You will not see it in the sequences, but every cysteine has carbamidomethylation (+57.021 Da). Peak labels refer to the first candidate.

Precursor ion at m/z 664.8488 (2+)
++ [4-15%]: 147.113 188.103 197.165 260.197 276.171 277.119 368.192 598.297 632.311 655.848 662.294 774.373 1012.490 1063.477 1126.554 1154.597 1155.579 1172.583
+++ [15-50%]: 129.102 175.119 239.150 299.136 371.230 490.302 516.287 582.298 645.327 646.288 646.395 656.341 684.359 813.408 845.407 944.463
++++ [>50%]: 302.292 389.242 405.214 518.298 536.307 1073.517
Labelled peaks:
1073.52: y10
239.15: b2-NH3
175.12: y1
845.41: y8
656.34: parent-NH3^2+
516.29: y5
813.41: b7
944.46: y9
684.36: b6
645.33: y6
774.37: y7
1154.60: b11
368.19: b3-NH3
1012.49: b9
655.85: parent-H2O^2+
Peptide matches: {"VREVAEEAQAAR": "99%"}
Formula: C54H93N19O20; Backbone bonds with an ion: 8 of 11

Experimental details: Sample organism: Homo sapiens. Sample details: material: sural nerve. Digestion was done with trypsin. The instrument in this experiment was Q Exactive HF; ions were fragmented by HCD.